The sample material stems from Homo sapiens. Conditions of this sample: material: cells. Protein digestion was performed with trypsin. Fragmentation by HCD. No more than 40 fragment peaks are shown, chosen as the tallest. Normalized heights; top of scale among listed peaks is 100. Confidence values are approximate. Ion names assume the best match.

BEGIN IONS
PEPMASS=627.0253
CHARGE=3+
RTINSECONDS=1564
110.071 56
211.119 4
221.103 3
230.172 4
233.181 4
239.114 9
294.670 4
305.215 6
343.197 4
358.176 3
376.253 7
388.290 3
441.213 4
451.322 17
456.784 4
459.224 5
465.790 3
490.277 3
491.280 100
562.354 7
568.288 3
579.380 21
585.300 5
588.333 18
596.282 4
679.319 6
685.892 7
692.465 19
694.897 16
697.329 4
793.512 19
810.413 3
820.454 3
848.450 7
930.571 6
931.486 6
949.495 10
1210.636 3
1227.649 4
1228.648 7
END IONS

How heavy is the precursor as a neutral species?
Take the m/z, subtract 1.00728, multiply what remains by 3, and you get 1878.054 Da.

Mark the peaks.
- 451.32: y1+
- 579.38: y2+
- 692.47: y3+
- 793.51: y4+
- 930.57: y5+
- 465.79: y5++
- 694.90: y9++
- 376.25: b1+
- 491.28: b2+
- 588.33: b3+
- 848.45: b5+
- 949.50: b6+
- 562.35: y2-NH3+
- 456.78: y5-H2O++
- 685.89: y9-H2O++
- 931.49: b6-H2O+
- 585.30: b8-H2O++
- 820.45: a5+
- 211.12: TH-CO internal
- 221.10: TH-H2O internal
- 239.11: TH internal
- 343.20: TIQ internal
- 358.18: PPY internal
- 459.22: PPYT internal
- 596.28: PPYTH internal
- 697.33: PPYTHT internal
- 110.07: immonium H
- 305.22: tag ion

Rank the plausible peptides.
[TMTpro]-ADPPYTHTIQK[TMTpro], confident, 99%

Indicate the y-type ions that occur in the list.
y1, y2, y3, y4, y5 and y9.

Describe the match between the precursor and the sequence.
Error in ppm: +2.4 (calculated m/z 627.0238).

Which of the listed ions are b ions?
b1, b2, b3, b5 and b6.